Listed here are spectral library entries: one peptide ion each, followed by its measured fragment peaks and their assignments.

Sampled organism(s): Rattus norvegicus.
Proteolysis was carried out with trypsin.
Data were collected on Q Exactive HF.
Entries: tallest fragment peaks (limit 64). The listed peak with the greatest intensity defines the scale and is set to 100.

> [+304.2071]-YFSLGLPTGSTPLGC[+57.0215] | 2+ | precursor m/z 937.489
110.071 | 2
120.081 | 12 Imm-F
136.076 | 5 Imm-Y
171.113 | 4 internal-LG
175.119 | 3
179.048 | 12 y1
181.097 | 2 internal-PT-H2O
183.149 | 32 internal-LP-CO
199.108 | 6 internal-PT
211.144 | 21 internal-LP
230.170 | 4
233.179 | 2
236.070 | 28 y2
238.119 | 6 internal-PTG-H2O
256.129 | 6 internal-PTG
268.166 | 15 internal-GLP
305.214 | 6 intact tag
312.191 | 2 internal-LPT
323.225 | 3
325.150 | 9
343.162 | 3 internal-PTGS
348.257 | 10
349.154 | 8 y3
359.138 | 5
404.282 | 3
408.187 | 7
418.299 | 3
426.198 | 8
428.196 | 2 y4-H2O
436.744 | 3
440.283 | 6 a1
444.208 | 3 internal-PTGST
446.207 | 66 y4
451.320 | 8
468.278 | 21 b1
547.254 | 7 y5
587.352 | 3 a2
588.403 | 2
605.395 | 6
615.346 | 15 b2
626.347 | 2
654.345 | 2
674.382 | 3 a3
684.367 | 4 b3-H2O
702.378 | 23 b3
739.431 | 2
787.468 | 7 a4
797.452 | 8 b4-H2O
815.462 | 24 b4
871.482 | 3
872.483 | 92 b5
889.409 | 10 y9
957.573 | 28 a6
967.555 | 2 b6-H2O
984.562 | 3
985.568 | 100 b6
1124.558 | 2
1183.667 | 5 b8
1240.691 | 4 b9
1309.715 | 2 b10-H2O
1327.729 | 4 b10
1410.758 | 4 b11-H2O
1428.769 | 3 b11
1874.735 | 3
Chance of being right: 99%